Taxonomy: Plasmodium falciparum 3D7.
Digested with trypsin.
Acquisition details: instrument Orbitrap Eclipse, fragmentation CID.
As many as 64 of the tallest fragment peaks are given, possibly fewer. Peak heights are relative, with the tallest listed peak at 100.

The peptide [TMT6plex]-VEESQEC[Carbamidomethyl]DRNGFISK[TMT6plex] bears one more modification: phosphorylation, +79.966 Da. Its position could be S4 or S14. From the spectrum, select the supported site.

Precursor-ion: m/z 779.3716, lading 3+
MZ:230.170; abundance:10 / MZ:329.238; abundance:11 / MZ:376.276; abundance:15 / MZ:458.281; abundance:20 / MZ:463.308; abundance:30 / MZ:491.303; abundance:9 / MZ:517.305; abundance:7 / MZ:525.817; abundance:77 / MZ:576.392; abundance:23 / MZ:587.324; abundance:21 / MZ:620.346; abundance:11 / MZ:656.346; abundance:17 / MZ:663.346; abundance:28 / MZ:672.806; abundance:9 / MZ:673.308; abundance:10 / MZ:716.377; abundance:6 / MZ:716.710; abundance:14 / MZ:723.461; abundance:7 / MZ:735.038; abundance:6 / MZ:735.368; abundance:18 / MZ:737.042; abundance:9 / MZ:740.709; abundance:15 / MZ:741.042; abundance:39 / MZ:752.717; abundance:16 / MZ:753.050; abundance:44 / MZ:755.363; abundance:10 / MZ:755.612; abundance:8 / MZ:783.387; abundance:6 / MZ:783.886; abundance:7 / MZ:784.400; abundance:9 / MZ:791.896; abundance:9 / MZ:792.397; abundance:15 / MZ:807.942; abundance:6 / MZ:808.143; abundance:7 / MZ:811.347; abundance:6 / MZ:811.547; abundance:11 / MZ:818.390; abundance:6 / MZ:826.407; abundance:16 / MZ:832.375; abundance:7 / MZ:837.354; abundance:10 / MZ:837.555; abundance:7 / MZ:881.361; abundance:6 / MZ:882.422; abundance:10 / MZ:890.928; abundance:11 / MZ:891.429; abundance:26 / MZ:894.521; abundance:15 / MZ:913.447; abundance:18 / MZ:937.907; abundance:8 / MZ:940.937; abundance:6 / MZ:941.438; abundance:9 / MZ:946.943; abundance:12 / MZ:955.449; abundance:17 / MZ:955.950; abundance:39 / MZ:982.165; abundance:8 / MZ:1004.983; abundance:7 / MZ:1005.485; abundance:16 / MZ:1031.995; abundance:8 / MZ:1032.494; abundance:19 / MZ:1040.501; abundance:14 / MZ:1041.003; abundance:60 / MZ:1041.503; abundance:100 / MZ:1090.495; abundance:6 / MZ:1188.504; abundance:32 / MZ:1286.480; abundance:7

y2 at 463.308, y7 2+ at 525.817 and y9 2+ at 663.346: consistent with S4, not with S14. Modified at S4: [TMT6plex]-VEES[Phospho]QEC[Carbamidomethyl]DRNGFISK[TMT6plex].

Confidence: high
Labelled peaks: 230.170 (cleaved tag) | 329.238 (b1) | 376.276 (y1) | 458.281 (b2) | 463.308 (y2) | 517.305 (y7-NH3 2+) | 525.817 (y7 2+) | 576.392 (y3) | 587.324 (b3) | 656.346 (b4-H3PO4) | 663.346 (y9 2+) | 672.806 (b9-H3PO4 2+) | 673.308 (b9-H3PO4 2+ isotope) | 723.461 (y4) | 783.387 (y11-NH3 2+) | 783.886 (y11-NH3 2+ isotope) | 784.400 (b5-H3PO4) | 791.896 (y11 2+) | 792.397 (y11 2+ isotope) | 826.407 (y12-H3PO4 2+) | 890.928 (y13-H3PO4 2+) | 894.521 (y6) | 913.447 (b6-H3PO4) | 955.449 (y14-H3PO4 2+) | 955.950 (y14-H3PO4 2+ isotope) | 1188.504 (b8-H3PO4) | 1286.480 (b8)